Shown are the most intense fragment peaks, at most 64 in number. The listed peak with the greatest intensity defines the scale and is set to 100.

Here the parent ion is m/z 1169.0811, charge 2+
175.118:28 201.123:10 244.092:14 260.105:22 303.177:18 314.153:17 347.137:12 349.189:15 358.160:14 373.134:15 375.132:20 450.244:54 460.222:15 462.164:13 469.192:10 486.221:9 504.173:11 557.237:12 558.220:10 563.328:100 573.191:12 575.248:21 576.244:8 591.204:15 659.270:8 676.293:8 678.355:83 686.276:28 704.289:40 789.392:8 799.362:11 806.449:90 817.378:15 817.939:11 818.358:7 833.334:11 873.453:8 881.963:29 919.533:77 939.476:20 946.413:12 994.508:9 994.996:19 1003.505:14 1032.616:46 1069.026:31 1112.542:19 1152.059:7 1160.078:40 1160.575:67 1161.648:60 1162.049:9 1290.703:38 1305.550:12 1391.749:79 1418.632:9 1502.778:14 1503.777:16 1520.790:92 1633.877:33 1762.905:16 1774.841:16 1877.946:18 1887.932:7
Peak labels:
mz,ion
175.118,y_1
303.177,y_2
450.244,y_3
563.328,y_4
678.355,y_5
806.449,y_6
919.533,y_7
1032.616,y_8
1290.703,y_10
1391.749,y_11
1520.790,y_12
1633.877,y_13
1762.905,y_14
881.963,y_14(2+)
1877.946,y_15
939.476,y_15(2+)
1003.505,y_16(2+)
1069.026,y_17(2+)
1112.542,y_18(2+)
201.123,b_2
460.222,b_4
575.248,b_5
704.289,b_6
817.378,b_7
946.413,b_8
1305.550,b_11
1418.632,b_12
1774.841,b_15
1887.932,b_16
1502.778,y_12-H2O
1503.777,y_12-NH3
873.453,y_14-NH3(2+)
994.508,y_16-H2O(2+)
994.996,y_16-NH3(2+)
314.153,b_3-H2O
557.237,b_5-H2O
558.220,b_5-NH3
686.276,b_6-H2O
799.362,b_7-H2O
676.293,a_6
1160.078,parent-H2O(2+)
1160.575,parent-NH3(2+)
244.092,internal QD
260.105,internal MQ
347.137,internal SMQ
358.160,internal DEI
373.134,internal QDE
375.132,internal MQD
462.164,internal SMQD
486.221,internal QDEI
504.173,internal MQDE
Putative peptide: LSMQDEIETEEIIKDIFQR
How sure: 0.99
Modifications: none
Chemical formula: C101H165N25O36S
Calculated mass: 2336.1570 Da
Mass error: -4.0 ppm
Explained intensity: 89%
Neutral mass: 2336.148 Da
Order taken from the database: none

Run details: The sample is from Homo sapiens. Fragment ions were generated by HCD.